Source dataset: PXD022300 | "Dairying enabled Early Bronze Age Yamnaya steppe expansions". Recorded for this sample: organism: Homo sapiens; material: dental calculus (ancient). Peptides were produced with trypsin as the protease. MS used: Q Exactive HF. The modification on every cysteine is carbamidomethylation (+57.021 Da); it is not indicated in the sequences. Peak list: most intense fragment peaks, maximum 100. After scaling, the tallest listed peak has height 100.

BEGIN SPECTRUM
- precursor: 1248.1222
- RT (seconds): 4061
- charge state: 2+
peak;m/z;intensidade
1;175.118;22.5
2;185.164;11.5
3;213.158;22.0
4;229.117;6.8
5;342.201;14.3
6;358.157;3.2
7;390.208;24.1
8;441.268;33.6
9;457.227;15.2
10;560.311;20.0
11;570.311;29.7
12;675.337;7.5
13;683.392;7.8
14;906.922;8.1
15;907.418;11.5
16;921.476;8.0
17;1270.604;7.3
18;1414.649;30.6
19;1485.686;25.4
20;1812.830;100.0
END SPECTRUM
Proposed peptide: VIIDLEPTEAGSGYEFVN(+0.98)AVTGGR
Confidence: strong
Mods: deamidation on N18
Chemical formula: C110H171N27O39
Cleavages seen: 11 of 23
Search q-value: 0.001
Observed mass: 2494.230 Da
Peak annotations: {"y1": 175.118, "y4": 390.208, "y6": 560.311, "y7": 675.337, "y9": 921.476, "y12": 1270.604, "y14": 1414.649, "y15": 1485.686, "y18": 1812.830, "y18++": 906.922, "b2": 213.158, "b4": 441.268, "b6": 683.392, "a2": 185.164, "internal ID": 229.117, "internal IID": 342.201, "internal DLE": 358.157, "y18++ iso1": 907.418}